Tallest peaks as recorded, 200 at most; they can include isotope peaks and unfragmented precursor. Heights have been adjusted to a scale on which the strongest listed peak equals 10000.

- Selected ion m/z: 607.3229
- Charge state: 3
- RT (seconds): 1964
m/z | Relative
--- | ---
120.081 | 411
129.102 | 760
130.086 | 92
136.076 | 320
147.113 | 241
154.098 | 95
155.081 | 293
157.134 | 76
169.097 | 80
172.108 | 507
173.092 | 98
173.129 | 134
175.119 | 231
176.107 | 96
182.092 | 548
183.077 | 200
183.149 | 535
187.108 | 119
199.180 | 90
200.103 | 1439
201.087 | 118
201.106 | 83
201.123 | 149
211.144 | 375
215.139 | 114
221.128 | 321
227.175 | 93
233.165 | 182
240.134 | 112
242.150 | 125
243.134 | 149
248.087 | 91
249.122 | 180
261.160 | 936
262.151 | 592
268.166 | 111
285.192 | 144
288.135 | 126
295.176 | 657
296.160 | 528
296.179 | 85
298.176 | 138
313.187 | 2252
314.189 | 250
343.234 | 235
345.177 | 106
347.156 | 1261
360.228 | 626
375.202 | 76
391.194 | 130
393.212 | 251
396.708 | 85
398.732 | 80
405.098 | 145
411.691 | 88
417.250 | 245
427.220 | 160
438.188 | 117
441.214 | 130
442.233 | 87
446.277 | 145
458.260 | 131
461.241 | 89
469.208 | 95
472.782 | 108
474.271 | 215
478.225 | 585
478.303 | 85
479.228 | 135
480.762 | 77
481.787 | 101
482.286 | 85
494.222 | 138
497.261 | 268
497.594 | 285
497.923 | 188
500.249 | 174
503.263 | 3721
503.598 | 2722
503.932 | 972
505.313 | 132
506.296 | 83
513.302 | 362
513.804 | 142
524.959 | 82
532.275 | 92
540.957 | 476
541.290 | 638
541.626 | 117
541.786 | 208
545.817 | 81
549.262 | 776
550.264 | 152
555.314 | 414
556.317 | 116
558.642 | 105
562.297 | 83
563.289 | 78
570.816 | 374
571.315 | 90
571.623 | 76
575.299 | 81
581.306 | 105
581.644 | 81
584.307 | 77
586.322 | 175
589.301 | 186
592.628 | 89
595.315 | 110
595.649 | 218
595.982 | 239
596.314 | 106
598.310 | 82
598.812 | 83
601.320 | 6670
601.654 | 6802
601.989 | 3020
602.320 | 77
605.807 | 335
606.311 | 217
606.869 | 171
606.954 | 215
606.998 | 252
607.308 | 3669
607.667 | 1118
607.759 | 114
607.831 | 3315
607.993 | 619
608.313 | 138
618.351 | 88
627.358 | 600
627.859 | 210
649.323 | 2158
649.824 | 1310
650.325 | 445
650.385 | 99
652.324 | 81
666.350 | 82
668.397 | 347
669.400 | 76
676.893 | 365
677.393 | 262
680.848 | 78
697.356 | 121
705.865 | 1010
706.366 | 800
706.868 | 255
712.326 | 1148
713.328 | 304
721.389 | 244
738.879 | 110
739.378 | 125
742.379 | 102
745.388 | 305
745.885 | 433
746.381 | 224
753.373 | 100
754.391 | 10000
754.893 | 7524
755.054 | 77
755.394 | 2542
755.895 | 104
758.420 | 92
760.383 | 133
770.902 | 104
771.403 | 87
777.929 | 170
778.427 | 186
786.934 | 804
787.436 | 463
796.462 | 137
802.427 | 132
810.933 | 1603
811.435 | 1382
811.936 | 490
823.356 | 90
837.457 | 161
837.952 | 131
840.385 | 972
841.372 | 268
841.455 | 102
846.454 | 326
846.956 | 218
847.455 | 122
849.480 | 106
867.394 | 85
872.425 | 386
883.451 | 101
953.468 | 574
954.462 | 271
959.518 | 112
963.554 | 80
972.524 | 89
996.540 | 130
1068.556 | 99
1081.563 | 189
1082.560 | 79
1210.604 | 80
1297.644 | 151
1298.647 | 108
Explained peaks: 175.119 y1 +R; 262.151 y2 +S; 391.194 y3 +E; 478.225 y4 +S; 549.262 y5 +A; 712.326 y6 +Y; 840.385 y7 +Q; 953.468 y8 +I; 1081.563 y9 +K; 541.290 y9++; 1210.604 y10 +E; 1297.644 y11 +S; 649.323 y11++; 705.865 y12++ +L; 754.391 y13++ +P; 503.263 y13+++; 810.933 y14++ +L; 540.957 y14+++; 846.454 y15++ +A; 200.103 b2 +QA; 313.187 b3 +L; 823.356 y7-NH3; 411.691 y7-H2O++; 532.275 y9-H2O++; 697.356 y12-NH3++; 745.388 y13-H2O++; 802.427 y14-NH3++; 182.092 b2-H2O; 183.077 b2-NH3; 295.176 b3-H2O; 296.160 b3-NH3; 393.212 b4-NH3; 505.313 b5-H2O; 506.296 b5-NH3; 721.389 b7-H2O; 849.480 b8-H2O; 963.554 b9-NH3; 481.787 b9-H2O++; 545.817 b10-H2O++; 770.902 b14-H2O++; 172.108 a2; 285.192 a3; 601.320 p-H2O+++; 173.129 int. LS-CO; 183.149 int. LP-CO; 201.123 int. LS; 211.144 int. LP; 242.150 int. IQ; 298.176 int. PLS; 345.177 int. SEK; 427.220 int. PLSE; 458.260 int. LSEK; 555.314 int. PLSEK; 668.397 int. PLSEKI; 136.076 Imm-Y; 201.106 b2 M+1; 296.179 b3-H2O M+1; 314.189 b3 M+1; 479.228 y4 M+1; 482.286 b9-H2O++ M+1; 503.598 y13+++ M+1; 503.932 y13+++ M+2; 541.786 y9++ M+1; 550.264 y5 M+1; 556.317 int. PLSEK M+1; 601.654 p-H2O+++ M+1; 601.989 p-H2O+++ M+2; 602.320 p-H2O+++ M+3; 649.824 y11++ M+1; 650.325 y11++ M+2; 669.400 int. PLSEKI M+1; 706.366 y12++ M+1; 706.868 y12++ M+2; 713.328 y6 M+1; 745.885 y13-H2O++ M+1; 746.381 y13-H2O++ M+2; 754.893 y13++ M+1; 755.394 y13++ M+2; 755.895 y13++ M+3; 771.403 b14-H2O++ M+1; 811.435 y14++ M+1; 811.936 y14++ M+2; 846.956 y15++ M+1; 847.455 y15++ M+2; 1082.560 y9 M+1; 1298.647 y11 M+1
Best hit: QALPLSEKIQYASESR [near certain, 99%]
Calculated mass: 1818.9476 Da | Error: -0.4 ppm | Cleavages seen: 15 of 15

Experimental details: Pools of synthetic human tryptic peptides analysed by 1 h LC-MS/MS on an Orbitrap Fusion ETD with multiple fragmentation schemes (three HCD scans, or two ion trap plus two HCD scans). Experimental condition: run type: standard. Fragmentation | HCD. The peptides are synthetic standards.